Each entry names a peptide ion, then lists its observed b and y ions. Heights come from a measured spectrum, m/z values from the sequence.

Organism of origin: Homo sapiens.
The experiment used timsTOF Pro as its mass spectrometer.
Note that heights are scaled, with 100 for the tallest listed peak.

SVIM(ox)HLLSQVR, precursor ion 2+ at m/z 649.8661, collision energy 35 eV
300.192	73	b3
447.227	88	b4
489.278	41	y4
584.286	81	b5
602.362	100	y5
697.370	36	b6
715.446	68	y6
810.454	23	b7
852.505	56	y7
897.486	26	b8
999.540	9	y8

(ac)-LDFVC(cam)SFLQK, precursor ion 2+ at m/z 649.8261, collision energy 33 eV
271.129	80	b2
275.171	85	y2
388.255	45	y3
418.197	62	b3
517.266	42	b4
535.324	51	y4
622.356	70	y5
677.296	23	b5
764.328	46	b6
782.387	100	y6
881.455	34	y7
1028.523	54	y8
1143.550	45	y9

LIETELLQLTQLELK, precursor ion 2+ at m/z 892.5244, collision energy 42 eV
227.175	59	b2
260.197	68	y2
356.218	36	b3
389.239	87	y3
457.266	85	b4
502.324	81	y4
586.308	76	b5
630.382	37	y5
699.392	28	b6
731.430	100	y6
812.476	47	b7
844.514	48	y7
940.535	18	b8
972.572	43	y8
1053.619	21	b9
1085.656	52	y9
1198.741	38	y10
1327.783	42	y11
1428.831	33	y12

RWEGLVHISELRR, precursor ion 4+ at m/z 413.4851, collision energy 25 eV
343.188	85	b2
387.235	100	y6++
444.304	35	y3
455.764	48	y7++
472.230	69	b3
529.252	21	b4
561.841	22	y9++
642.336	49	b5
741.404	63	b6
773.463	9	y6

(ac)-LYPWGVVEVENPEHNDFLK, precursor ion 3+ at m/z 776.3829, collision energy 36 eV
500.248	61	y8++
522.292	62	y4
557.270	50	y9++
659.319	19	b5
773.394	25	y6
785.381	26	y13++
863.426	77	y15++
902.437	19	y7
903.428	61	b15++
956.465	100	y16++
999.489	38	y8
1004.992	9	y17++
1085.567	38	b9
1113.532	17	y9

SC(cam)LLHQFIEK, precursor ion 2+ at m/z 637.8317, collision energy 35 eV
248.070	82	b2
276.155	37	y2
361.154	41	b3
389.239	24	y3
474.238	10	b4
536.308	33	y4
611.297	33	b5
664.366	32	y5
739.356	45	b6
801.425	100	y6
886.424	67	b7
914.509	29	y7
999.508	34	b8
1027.594	23	y8
1128.551	29	b9

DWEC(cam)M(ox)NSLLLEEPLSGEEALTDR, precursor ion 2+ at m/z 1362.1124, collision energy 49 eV
391.194	72	y3
431.156	63	b3
504.278	67	y4
575.315	89	y5
704.357	11	y6
738.222	16	b5
833.400	54	y7
852.265	48	b6
890.421	45	y8
939.297	100	b7
977.453	26	y9
1052.381	45	b8
1165.465	30	b9
1187.590	55	y11
1316.633	64	y12
1445.675	52	y13